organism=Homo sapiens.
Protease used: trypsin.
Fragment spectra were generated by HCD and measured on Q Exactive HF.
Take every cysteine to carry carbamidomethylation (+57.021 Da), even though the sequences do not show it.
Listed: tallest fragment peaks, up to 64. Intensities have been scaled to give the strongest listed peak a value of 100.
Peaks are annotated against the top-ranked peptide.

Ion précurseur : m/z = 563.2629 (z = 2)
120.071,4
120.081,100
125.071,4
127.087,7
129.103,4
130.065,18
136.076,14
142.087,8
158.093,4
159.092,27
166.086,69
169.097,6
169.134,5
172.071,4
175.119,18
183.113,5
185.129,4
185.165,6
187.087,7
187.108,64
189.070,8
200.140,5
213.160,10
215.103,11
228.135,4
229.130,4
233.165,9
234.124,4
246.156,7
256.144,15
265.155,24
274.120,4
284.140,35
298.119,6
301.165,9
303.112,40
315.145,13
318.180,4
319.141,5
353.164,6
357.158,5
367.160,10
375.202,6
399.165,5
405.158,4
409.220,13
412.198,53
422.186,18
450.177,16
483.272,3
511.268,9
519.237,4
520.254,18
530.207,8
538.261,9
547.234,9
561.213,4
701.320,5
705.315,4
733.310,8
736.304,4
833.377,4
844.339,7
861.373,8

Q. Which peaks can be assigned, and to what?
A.
y1+ +F: 166.086
y2+ +V: 265.155
b2+ +MG: 189.070
b3+ +N: 303.112
b4+ +F: 450.177
b5+ +P: 547.234
b6+ +W: 733.310
b7+ +Q: 861.373
y3-H2O+: 375.202
b5-NH3+: 530.207
b7-NH3+: 844.339
a4+: 422.186
a5+: 519.237
a6+: 705.315
a7+: 833.377
int(GNF): 319.141
int(PWQ): 412.198
int(PWQV): 511.268
immonium F: 120.081
immonium W: 159.092

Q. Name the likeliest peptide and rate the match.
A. MGNFPWQVF (secure, 99%)

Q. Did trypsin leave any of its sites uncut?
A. The peptide contains none.